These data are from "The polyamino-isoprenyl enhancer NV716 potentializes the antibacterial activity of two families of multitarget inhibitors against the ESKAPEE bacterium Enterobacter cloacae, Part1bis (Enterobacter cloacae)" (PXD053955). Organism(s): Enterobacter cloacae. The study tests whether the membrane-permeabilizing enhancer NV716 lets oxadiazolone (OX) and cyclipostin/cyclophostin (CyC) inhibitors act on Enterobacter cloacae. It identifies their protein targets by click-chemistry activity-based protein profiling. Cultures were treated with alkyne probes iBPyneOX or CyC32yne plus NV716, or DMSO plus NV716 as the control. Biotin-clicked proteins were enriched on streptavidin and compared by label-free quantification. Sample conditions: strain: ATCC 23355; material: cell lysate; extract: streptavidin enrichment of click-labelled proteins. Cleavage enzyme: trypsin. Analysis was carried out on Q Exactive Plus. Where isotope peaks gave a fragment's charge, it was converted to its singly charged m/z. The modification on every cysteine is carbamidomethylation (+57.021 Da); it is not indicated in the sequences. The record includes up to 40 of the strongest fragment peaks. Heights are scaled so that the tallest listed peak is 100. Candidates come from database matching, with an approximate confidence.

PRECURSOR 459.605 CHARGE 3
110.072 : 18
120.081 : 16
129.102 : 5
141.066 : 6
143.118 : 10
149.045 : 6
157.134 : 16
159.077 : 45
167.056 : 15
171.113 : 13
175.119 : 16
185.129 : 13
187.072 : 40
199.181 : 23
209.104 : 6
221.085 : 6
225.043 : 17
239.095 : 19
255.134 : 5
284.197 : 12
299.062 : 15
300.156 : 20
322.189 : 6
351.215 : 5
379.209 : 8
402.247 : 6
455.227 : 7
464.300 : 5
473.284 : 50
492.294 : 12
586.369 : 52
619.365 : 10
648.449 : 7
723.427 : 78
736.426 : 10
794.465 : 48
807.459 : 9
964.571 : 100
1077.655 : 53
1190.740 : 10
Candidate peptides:
1. DALIGLAHIAVQR, 99%
Mods: none
Explained intensity: 76%
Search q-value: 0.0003
Neutral mass: 1375.793 Da
Identified fragments: y1 = 175.119, y3 = 402.247, y4 = 473.284, y5 = 586.369, y6 = 723.427, y7 = 794.465, y9 = 964.571, y10 = 1077.655, y11 = 1190.740, b2 = 187.072, b3 = 300.156, a2 = 159.077, int. IG-CO = 143.118, int. AL-CO = 157.134, int. IG = 171.113, int. AL = 185.129, int. AH = 209.104, int. LIG = 284.197, int. LAH = 322.189, int. GLAH = 379.209, H immonium = 110.072